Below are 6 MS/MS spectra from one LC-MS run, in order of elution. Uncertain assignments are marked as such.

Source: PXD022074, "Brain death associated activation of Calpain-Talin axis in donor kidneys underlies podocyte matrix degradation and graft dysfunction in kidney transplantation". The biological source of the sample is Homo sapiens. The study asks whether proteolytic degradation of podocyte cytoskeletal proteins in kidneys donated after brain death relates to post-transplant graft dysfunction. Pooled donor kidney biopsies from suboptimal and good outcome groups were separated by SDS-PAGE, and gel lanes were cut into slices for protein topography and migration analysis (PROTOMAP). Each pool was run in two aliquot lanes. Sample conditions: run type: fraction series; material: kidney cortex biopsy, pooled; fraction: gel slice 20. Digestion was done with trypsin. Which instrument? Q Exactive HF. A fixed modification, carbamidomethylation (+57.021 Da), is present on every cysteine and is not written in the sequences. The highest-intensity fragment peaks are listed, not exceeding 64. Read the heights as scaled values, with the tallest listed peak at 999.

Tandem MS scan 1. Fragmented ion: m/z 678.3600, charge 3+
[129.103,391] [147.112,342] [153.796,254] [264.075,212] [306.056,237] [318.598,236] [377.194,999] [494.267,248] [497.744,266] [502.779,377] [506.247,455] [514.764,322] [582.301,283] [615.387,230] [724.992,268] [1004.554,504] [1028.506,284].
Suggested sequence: not identified

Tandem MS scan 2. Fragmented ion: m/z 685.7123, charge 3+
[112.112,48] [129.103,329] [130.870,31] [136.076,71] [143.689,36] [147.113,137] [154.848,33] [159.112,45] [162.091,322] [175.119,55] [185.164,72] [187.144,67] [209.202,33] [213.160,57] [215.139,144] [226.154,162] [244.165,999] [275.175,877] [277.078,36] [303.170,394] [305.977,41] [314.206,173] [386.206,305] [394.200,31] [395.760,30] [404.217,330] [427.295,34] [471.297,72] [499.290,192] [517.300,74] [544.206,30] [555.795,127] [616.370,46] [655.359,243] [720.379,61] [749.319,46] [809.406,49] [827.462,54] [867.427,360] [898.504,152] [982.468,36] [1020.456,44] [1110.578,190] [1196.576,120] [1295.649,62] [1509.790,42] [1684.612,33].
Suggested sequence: [Delta:H(2)C(2)]-LYTLVLTDPDAPSRKDPK
Match confidence: 0.85
Calculated monoisotopic mass: 2054.1048 Da | Precursor mass error: +5.0 ppm | Bonds covered: 9 of 17 | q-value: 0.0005 | Residues whose order the peaks leave open: L1-Y2, L6-D8, P9-D10, P12-D16
Labelled peaks:
[112.112,48] [a1] [129.103,329] [y1-H2O] [130.870,31] [n/a] [136.076,71] [immonium Y] [143.689,36] [n/a] [147.113,137] [y1] [154.848,33] [n/a] [159.112,45] [n/a] [162.091,322] [n/a] [175.119,55] [n/a] [185.164,72] [int. LV-CO] [187.144,67] [int. TL-CO] [209.202,33] [n/a] [213.160,57] [int. LV] [215.139,144] [int. TL] [226.154,162] [y2-H2O] [244.165,999] [y2] [275.175,877] [a2] [277.078,36] [n/a] [303.170,394] [b2] [305.977,41] [n/a] [314.206,173] [int. TLV] [386.206,305] [b3-H2O] [394.200,31] [n/a] [395.760,30] [n/a] [404.217,330] [b3] [427.295,34] [n/a] [471.297,72] [n/a] [499.290,192] [b4-H2O] [517.300,74] [b4] [544.206,30] [n/a] [555.795,127] [y10^2+] [616.370,46] [b5] [655.359,243] [n/a] [720.379,61] [y13^2+] [749.319,46] [n/a] [809.406,49] [n/a] [827.462,54] [y7] [867.427,360] [n/a] [898.504,152] [y8] [982.468,36] [n/a] [1020.456,44] [n/a] [1110.578,190] [y10] [1196.576,120] [n/a] [1295.649,62] [n/a] [1509.790,42] [n/a] [1684.612,33] [n/a].

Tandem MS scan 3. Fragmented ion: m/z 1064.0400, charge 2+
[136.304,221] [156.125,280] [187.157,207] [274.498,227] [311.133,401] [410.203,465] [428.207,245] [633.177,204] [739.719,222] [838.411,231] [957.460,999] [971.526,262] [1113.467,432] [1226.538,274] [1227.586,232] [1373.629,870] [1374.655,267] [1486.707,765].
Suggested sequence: VLPGSSVLFLCDMQEKFR picked at isotope +1
Match confidence: 0.90
Calculated monoisotopic mass: 2125.0700 Da | Bonds covered: 6 of 17 | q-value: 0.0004 | Residues whose order the peaks leave open: V1-L2, P3-V7, C11-D12, M13-R18
Labelled peaks:
[136.304,221] [n/a] [156.125,280] [n/a] [187.157,207] [n/a] [274.498,227] [n/a] [311.133,401] [n/a] [410.203,465] [n/a] [428.207,245] [int. PGSSV] [633.177,204] [n/a] [739.719,222] [n/a] [838.411,231] [y6] [957.460,999] [y16^2+] [971.526,262] [n/a] [1113.467,432] [y8] [1226.538,274] [y9] [1227.586,232] [n/a] [1373.629,870] [y10] [1374.655,267] [n/a] [1486.707,765] [y11].

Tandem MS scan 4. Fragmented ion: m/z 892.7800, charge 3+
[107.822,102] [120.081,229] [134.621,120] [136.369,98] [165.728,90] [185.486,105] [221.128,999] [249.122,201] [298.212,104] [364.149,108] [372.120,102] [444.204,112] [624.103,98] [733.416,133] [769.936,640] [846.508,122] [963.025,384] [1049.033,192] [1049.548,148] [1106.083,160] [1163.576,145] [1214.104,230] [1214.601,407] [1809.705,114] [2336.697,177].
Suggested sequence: TFDTNGDGTIDFREFIIALSVTSR picked at isotope +1
Match confidence: 0.60
Other contenders: TFDTN[Deamidated]GDGTIDFREFIIALSVTSR, probability 0.30
The 1 Da shift has two readings: isotope or deamidation.
Labelled peaks for the leading candidate:
[107.822,102] [n/a] [120.081,229] [immonium F] [134.621,120] [n/a] [136.369,98] [n/a] [165.728,90] [n/a] [185.486,105] [n/a] [221.128,999] [a2] [249.122,201] [b2] [298.212,104] [int. IIA] [364.149,108] [b3] [372.120,102] [n/a] [444.204,112] [n/a] [624.103,98] [n/a] [733.416,133] [y7] [769.936,640] [y13^2+] [846.508,122] [y8] [963.025,384] [y17^2+] [1049.033,192] [n/a] [1049.548,148] [n/a] [1106.083,160] [n/a] [1163.576,145] [n/a] [1214.104,230] [y22^2+] [1214.601,407] [y22^2+ isotope] [1809.705,114] [n/a] [2336.697,177] [n/a].

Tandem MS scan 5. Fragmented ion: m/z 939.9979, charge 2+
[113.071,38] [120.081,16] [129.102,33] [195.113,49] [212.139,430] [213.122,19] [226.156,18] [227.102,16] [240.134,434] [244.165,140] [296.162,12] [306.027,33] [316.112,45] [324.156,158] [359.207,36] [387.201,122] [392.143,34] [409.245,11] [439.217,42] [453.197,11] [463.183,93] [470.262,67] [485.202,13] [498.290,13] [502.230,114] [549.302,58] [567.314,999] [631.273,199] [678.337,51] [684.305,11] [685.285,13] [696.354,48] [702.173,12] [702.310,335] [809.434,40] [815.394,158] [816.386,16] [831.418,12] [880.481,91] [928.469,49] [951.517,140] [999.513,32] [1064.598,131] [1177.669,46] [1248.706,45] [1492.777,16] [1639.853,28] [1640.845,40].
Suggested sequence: [Delta:H(2)C(2)]-NVFDEAILAALEPPEPK
Match confidence: 0.90
Calculated monoisotopic mass: 1877.9775 Da | Precursor mass error: +2.0 ppm | Bonds covered: 13 of 16 | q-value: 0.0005 | Residues whose order the peaks leave open: N1-V2, P14-E15, P16-K17
Labelled peaks:
[113.071,38] [a1] [120.081,16] [immonium F] [129.102,33] [y1-H2O] [195.113,49] [int. PP] [212.139,430] [a2] [213.122,19] [n/a] [226.156,18] [y2-H2O] [227.102,16] [int. EP] [240.134,434] [b2] [244.165,140] [y2] [296.162,12] [n/a] [306.027,33] [n/a] [316.112,45] [int. DEA] [324.156,158] [int. EPP] [359.207,36] [a3] [387.201,122] [b3] [392.143,34] [int. FDE] [409.245,11] [n/a] [439.217,42] [n/a] [453.197,11] [int. EPPE] [463.183,93] [int. FDEA] [470.262,67] [y4] [485.202,13] [b4-NH3] [498.290,13] [n/a] [502.230,114] [b4] [549.302,58] [y5-H2O] [567.314,999] [y5] [631.273,199] [b5] [678.337,51] [y6-H2O] [684.305,11] [b6-H2O] [685.285,13] [b6-NH3] [696.354,48] [y6] [702.173,12] [n/a] [702.310,335] [b6] [809.434,40] [y7] [815.394,158] [b7] [816.386,16] [n/a] [831.418,12] [n/a] [880.481,91] [y8] [928.469,49] [b8] [951.517,140] [y9] [999.513,32] [b9] [1064.598,131] [y10] [1177.669,46] [y11] [1248.706,45] [y12] [1492.777,16] [y14] [1639.853,28] [y15] [1640.845,40] [y15 isotope].

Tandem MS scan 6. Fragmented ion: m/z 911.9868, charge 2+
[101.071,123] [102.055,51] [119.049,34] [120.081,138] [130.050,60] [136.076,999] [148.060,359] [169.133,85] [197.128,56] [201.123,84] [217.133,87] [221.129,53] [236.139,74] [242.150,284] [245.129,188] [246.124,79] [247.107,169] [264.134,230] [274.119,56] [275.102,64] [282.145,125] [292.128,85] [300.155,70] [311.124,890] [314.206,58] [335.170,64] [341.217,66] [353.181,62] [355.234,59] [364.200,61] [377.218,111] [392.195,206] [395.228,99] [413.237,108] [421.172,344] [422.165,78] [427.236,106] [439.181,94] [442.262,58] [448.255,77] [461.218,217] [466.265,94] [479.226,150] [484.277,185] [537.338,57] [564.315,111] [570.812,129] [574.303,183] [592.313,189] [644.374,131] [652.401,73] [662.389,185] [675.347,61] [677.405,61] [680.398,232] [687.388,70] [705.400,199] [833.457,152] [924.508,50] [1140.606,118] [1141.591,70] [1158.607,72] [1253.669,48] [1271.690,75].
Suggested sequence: [Acetyl]-EKLAPVPFFSLLQYE
Match confidence: 0.90
Calculated monoisotopic mass: 1821.9553 Da | Precursor mass error: +2.1 ppm | Bonds covered: 10 of 14 | Residues whose order the peaks leave open: E1-K2, P5-V6, P7-F8, F9-S10
Labelled peaks:
[101.071,123] [immonium Q] [102.055,51] [immonium E] [119.049,34] [n/a] [120.081,138] [immonium F] [130.050,60] [y1-H2O] [136.076,999] [immonium Y] [148.060,359] [y1] [169.133,85] [int. PV-CO] [197.128,56] [int. PV] [201.123,84] [int. SL] [217.133,87] [int. PF-CO] [221.129,53] [n/a] [236.139,74] [n/a] [242.150,284] [int. LQ] [245.129,188] [int. PF] [246.124,79] [n/a] [247.107,169] [n/a] [264.134,230] [int. QY-CO] [274.119,56] [n/a] [275.102,64] [n/a] [282.145,125] [b2-H2O] [292.128,85] [int. QY] [300.155,70] [b2] [311.124,890] [y2] [314.206,58] [int. SLL] [335.170,64] [n/a] [341.217,66] [n/a] [353.181,62] [n/a] [355.234,59] [int. LLQ] [364.200,61] [n/a] [377.218,111] [n/a] [392.195,206] [int. PFF] [395.228,99] [b3-H2O] [413.237,108] [b3] [421.172,344] [y3-H2O] [422.165,78] [n/a] [427.236,106] [n/a] [439.181,94] [y3] [442.262,58] [int. SLLQ] [448.255,77] [n/a] [461.218,217] [n/a] [466.265,94] [b4-H2O] [479.226,150] [int. PFFS] [484.277,185] [b4] [537.338,57] [n/a] [564.315,111] [n/a] [570.812,129] [b10-H2O^2+] [574.303,183] [n/a] [592.313,189] [int. PFFSL] [644.374,131] [n/a] [652.401,73] [a6] [662.389,185] [b6-H2O] [675.347,61] [int. PVPFFS] [677.405,61] [n/a] [680.398,232] [b6] [687.388,70] [n/a] [705.400,199] [int. PFFSLL] [833.457,152] [n/a] [924.508,50] [b8] [1140.606,118] [b10-H2O] [1141.591,70] [b10-NH3] [1158.607,72] [b10] [1253.669,48] [n/a] [1271.690,75] [b11].